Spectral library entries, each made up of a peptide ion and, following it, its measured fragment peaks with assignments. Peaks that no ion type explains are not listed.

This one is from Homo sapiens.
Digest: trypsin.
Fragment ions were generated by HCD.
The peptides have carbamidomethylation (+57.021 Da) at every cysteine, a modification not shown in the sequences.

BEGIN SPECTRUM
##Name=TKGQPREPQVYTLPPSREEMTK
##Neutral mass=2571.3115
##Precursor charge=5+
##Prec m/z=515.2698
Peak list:
(101.071 106) immonium Q
(129.102 482) y1-H2O+
(130.086 91) y1-NH3+
(136.075 704) immonium Y
(147.112 147) y1+
(230.150 82) b2+
(248.160 68) y2+
(358.845 72) y9+++
(399.215 55) b7++
(489.236 168) y8++
(511.772 444) b9++
(528.757 56) y9-H2O++
(537.765 999) y9++
(561.306 337) b10++
(594.307 99) y10++
(608.316 55) int(PREPQ)
(642.837 59) b11++
(644.832 141) y11++
(684.360 62) b12-H2O++
(717.360 58) y12-H2O++
(726.367 68) y12++
(726.863 72) y12++ isotope
(793.393 92) y6+
(977.471 150) y8+
(1074.525 159) y9+
END SPECTRUM
ID confidence: almost certain, 99%

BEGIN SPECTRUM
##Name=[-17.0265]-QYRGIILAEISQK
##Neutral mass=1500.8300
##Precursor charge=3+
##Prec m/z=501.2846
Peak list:
(129.103 65) y1-H2O+
(130.087 32) y1-NH3+
(136.076 34) immonium Y
(147.113 58) y1+
(157.133 61) int(LA-CO)
(173.093 64) y3-NH3++
(185.128 46) int(LA)
(201.087 154) int(AE)
(216.098 47) int(SQ)
(257.160 42) y2-H2O+
(258.146 47) y2-NH3+
(275.168 39) y2+
(362.203 494) y3+
(431.203 57) b3+
(471.197 48) b4-NH3+
(475.288 344) y4+
(488.224 77) b4+
(586.320 57) y5-H2O+
(601.310 948) b5+
(604.327 305) y5+
(675.365 659) y6+
(714.393 999) b6+
(788.454 239) y7+
(827.474 153) b7+
END SPECTRUM
ID confidence: almost certain, 99%

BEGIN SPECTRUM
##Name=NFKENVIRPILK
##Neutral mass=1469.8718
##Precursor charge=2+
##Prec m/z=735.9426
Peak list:
(120.081 134) immonium F
(129.102 540) y1-H2O+
(130.086 62) y1-NH3+
(147.113 103) y1+
(211.144 45) int(PI)
(234.123 567) a2+
(242.186 45) y2-H2O+
(260.197 129) y2+
(262.118 191) b2+
(276.170 79) int(FK)
(373.187 83) b3-NH3+
(390.215 69) b3+
(470.334 301) y4+
(501.247 60) b4-H2O+
(502.230 61) b4-NH3+
(519.255 197) b4+
(532.339 49) y9-H2O++
(541.340 62) y9++
(596.875 106) y10-NH3++
(605.387 697) y10++
(606.350 145) b10++
(616.272 22) b5-NH3+
(626.434 295) y5+
(633.300 38) b5+
(654.376 37) b11-NH3++
(662.888 167) b11++
(678.922 207) y11++
(715.341 43) b6-NH3+
(726.935 107) parent-H2O++
(727.430 670) parent-NH3++
(732.368 95) b6+
(739.517 363) y6+
(838.589 188) y7+
(845.452 65) b7+
(952.630 635) y8+
(984.523 73) b8-NH3+
(1001.552 259) b8+
(1063.664 135) y9-H2O+
(1064.643 127) y9-NH3+
(1081.673 999) y9+
(1209.766 305) y10+
(1211.688 98) b10+
(1324.768 89) b11+
END SPECTRUM
ID confidence: almost certain, 99%